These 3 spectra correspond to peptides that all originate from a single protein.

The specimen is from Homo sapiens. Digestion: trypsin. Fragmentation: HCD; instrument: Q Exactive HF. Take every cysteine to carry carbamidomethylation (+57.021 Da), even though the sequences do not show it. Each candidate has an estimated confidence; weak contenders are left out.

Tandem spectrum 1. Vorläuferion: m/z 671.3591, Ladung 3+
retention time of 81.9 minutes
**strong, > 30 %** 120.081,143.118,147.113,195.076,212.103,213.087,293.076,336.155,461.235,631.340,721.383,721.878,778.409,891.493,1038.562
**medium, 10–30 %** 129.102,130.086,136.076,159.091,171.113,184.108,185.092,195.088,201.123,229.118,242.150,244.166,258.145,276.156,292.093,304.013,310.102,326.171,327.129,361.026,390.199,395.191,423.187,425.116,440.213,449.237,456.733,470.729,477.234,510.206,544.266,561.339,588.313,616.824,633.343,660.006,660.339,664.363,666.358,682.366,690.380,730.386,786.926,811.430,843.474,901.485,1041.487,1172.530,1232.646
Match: NPDLIQVGHFLFGLANEK (99%)
Annotated peaks:
y7+ 778.41
y13-NH3++ 721.88
imm(F) 120.08
y6+ 631.34
y9+ 1038.56
y8+ 891.49
b2+ 212.10
internal PD 213.09
y1+ 147.11
b2-NH3+ 195.08
y13-H2O++ 721.38
y4+ 461.24
internal PDL 326.17
y14++ 786.93
y1-H2O+ 129.10
y13++ 730.39
y15++ 843.47
y11+ 1232.65
y2-H2O+ 258.15
y3+ 390.20
internal IQ 242.15
y11++ 616.82
b3-NH3+ 310.10
y12++ 666.36
b4+ 440.21
a2+ 184.11
internal GH 195.09
y2+ 276.16
y1-NH3+ 130.09
b3+ 327.13
internal PD-CO 185.09
y17+++ 633.34
b12-H2O++ 682.37
internal DL 229.12
internal DL-CO 201.12
y10++ 588.31
b4-NH3+ 423.19
Probably co-isolated: AVMDDFAAFVEK, charge 2, m/z 671.82; its peaks: b2+ 171.11, y6+ 664.36, y7+ 811.43, y9+ 1041.49, y10+ 1172.53

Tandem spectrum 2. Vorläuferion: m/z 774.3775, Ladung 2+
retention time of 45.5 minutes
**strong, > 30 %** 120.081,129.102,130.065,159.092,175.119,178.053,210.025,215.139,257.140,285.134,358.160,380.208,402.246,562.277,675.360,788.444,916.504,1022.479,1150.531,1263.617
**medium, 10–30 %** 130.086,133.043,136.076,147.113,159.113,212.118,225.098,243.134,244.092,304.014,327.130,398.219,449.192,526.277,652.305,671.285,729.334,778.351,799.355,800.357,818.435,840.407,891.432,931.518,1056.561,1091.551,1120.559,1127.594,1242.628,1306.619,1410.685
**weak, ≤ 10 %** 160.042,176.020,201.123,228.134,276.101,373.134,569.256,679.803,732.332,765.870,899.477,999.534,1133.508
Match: HFLQMLSLENCR (99%)
Annotated peaks:
b2+ 285.13
y10+ 1263.62
a2+ 257.14
b3-H2O+ 380.21
imm(F) 120.08
y9+ 1150.53
y1+ 175.12
y8+ 1022.48
y11+ 1410.69
y7+ 891.43
y6+ 778.35
b3+ 398.22
y3+ 449.19
b7-NH3+ 840.41
b4+ 526.28
imm(C(cam)) 133.04
precursor-NH3++ 765.87
y9-NH3+ 1133.51

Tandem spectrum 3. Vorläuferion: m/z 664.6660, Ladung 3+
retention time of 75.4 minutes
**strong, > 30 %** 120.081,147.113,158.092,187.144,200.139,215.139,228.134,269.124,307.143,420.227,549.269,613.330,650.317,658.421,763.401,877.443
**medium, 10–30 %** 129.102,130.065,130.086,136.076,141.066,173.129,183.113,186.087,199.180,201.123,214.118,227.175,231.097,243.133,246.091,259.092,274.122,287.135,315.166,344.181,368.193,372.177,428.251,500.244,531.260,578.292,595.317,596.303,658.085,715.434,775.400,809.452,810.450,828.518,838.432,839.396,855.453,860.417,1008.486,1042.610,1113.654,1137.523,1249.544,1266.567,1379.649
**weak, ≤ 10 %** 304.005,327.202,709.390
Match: NATVNILEEMNLTELCK (99%)
Annotated peaks:
y5+ 650.32
y2+ 307.14
internal LT-CO 187.14
y7+ 877.44
b6+ 613.33
y3+ 420.23
internal LT 215.14
a2+ 158.09
y4+ 549.27
y6+ 763.40
internal NI-CO 200.14
y1+ 147.11
b3-H2O+ 269.12
internal NI 228.13
b6-H2O+ 595.32
b2+ 186.09
y1-H2O+ 129.10
y1-NH3+ 130.09
internal TVN 315.17
b4-H2O+ 368.19
y8+ 1008.49
b6-NH3+ 596.30
b5+ 500.24
y9+ 1137.52
y10+ 1266.57
internal LE 243.13
internal EE 259.09
internal VN 214.12
internal TE 231.10
internal TVNI 428.25
internal LTE 344.18
internal TV-CO 173.13
internal TV 201.12
b3+ 287.14
internal IL 227.18
internal LC 274.12
internal IL-CO 199.18
y7-NH3+ 860.42
internal LEE 372.18
y4-H2O+ 531.26
b8-NH3+ 838.43
internal TV-H2O 183.11
y11+ 1379.65
y10-NH3+ 1249.54
b8+ 855.45
internal MN 246.09
internal VNI 327.20
b7-NH3+ 709.39

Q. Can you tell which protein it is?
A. NACHT, LRR and PYD domains-containing protein 7 (NLRP7, Q8WX94).

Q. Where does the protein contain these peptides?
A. NATVNILEEMNLTELCK (69-85), NPDLIQVGHFLFGLANEK (512-529), HFLQMLSLENCR (818-829).

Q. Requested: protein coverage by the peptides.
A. The peptides include 47 of the 980 residues of the protein (5%).